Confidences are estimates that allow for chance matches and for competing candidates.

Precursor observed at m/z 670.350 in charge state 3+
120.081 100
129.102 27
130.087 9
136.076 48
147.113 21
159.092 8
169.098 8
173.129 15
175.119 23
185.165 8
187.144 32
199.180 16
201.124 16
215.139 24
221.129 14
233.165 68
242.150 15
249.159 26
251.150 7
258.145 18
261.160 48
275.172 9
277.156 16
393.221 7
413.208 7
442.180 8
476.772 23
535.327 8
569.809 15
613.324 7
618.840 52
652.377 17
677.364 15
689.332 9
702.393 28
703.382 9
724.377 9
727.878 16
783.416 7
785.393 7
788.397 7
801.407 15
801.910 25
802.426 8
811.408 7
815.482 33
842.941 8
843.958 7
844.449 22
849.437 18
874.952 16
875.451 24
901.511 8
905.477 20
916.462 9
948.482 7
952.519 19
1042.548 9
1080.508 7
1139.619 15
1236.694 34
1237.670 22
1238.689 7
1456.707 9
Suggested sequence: LFFFM[Oxidation]APPHQLEFIQK
Confidence: 99%
Formula: C99H141N21O22S
Theoretical neutral mass: 2008.0281 Da
Protein's organism: Homo sapiens
Precursor neutral mass: 2008.028 Da
Residues the ladder does not order: M5-A6, P8-E12
Assigned peaks:
120.081 100 imm(F)
129.102 27 y1-H2O
130.087 9 y1-NH3
136.076 48 ?
147.113 21 y1
159.092 8 ?
169.098 8 ?
173.129 15 ?
175.119 23 ?
185.165 8 ?
187.144 32 ?
199.180 16 ?
201.124 16 ?
215.139 24 ?
221.129 14 ?
233.165 68 a2
242.150 15 ?
249.159 26 ?
251.150 7 ?
258.145 18 y2-NH3
261.160 48 b2
275.172 9 y2
277.156 16 ?
393.221 7 ?
413.208 7 ?
442.180 8 internal-FFM[Oxidation]
476.772 23 ?
535.327 8 y4
569.809 15 ?
613.324 7 ?
618.840 52 y10(2+)
652.377 17 ?
677.364 15 ?
689.332 9 ?
702.393 28 ?
703.382 9 ?
724.377 9 ?
727.878 16 y12(2+)
783.416 7 ?
785.393 7 ?
788.397 7 ?
801.407 15 y13(2+)
801.910 25 y13(2+) 13C
802.426 8 ?
811.408 7 b13(2+)
815.482 33 ?
842.941 8 y14-CH4SO(2+)
843.958 7 ?
844.449 22 ?
849.437 18 ?
874.952 16 y14(2+)
875.451 24 y14(2+) 13C
901.511 8 ?
905.477 20 ?
916.462 9 ?
948.482 7 y15(2+)
952.519 19 ?
1042.548 9 ?
1080.508 7 ?
1139.619 15 y9
1236.694 34 y10
1237.670 22 ?
1238.689 7 ?
1456.707 9 b12-H2O

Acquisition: The sample was taken from Homo sapiens. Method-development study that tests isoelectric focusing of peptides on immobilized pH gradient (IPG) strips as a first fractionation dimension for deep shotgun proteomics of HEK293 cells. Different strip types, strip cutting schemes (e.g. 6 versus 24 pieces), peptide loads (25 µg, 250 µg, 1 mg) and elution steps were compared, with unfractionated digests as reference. Conditions of this sample: run type: fraction series; strain: HEK293; material: cells; dose: 250 µg peptide; fraction: 04. Peptides were produced with trypsin as the protease. Fragmentation: HCD.